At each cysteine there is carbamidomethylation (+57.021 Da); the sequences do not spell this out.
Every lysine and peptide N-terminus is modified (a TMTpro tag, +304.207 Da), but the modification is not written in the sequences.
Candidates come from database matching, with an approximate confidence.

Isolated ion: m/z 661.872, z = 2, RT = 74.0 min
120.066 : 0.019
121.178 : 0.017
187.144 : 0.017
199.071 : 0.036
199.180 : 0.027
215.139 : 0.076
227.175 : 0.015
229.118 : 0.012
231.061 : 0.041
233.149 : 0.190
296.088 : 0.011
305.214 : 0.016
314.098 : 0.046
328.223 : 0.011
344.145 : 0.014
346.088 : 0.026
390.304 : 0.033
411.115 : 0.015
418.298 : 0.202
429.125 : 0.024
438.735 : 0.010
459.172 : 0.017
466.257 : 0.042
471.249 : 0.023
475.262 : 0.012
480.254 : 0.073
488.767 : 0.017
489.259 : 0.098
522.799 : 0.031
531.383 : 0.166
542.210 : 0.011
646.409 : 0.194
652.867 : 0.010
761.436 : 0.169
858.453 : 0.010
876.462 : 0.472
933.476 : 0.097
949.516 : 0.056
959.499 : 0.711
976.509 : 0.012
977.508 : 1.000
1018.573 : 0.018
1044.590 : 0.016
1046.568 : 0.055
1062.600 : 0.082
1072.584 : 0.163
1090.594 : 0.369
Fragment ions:
120.066,y1
233.149,y2
418.298,b1
531.383,b2
646.409,b3
761.436,b4
876.462,b5
977.508,b6
1090.594,b7
215.139,y2-H2O
328.223,y3-H2O
858.453,b5-H2O
959.499,b6-H2O
1072.584,b7-H2O
390.304,a1
949.516,a6
1062.600,a7
652.867,parent-H2O 2+
199.180,int II-CO
227.175,int II
229.118,int LD
231.061,int DD
344.145,int LDD
346.088,int DDD
459.172,int LDDD
305.214,intact tag
Sequence: ILDDDTIIT 99%
Calculated monoisotopic mass: 1321.7302 Da | Cleavages seen: 8 of 8 | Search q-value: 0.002 | Source protein: Cytoplasmic dynein 1 heavy chain 1 (Dync1h1, Q9JHU4) | Location: 3758-3766 | Protein's organism: Mus musculus | Order not fixed by the main ion series: none

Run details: Sample from Mus musculus. Conditions of this sample: extract: streptavidin-enriched biotinylated proteins; fraction: fraction 1. Proteins were digested with trypsin. Fragmentation was done with HCD.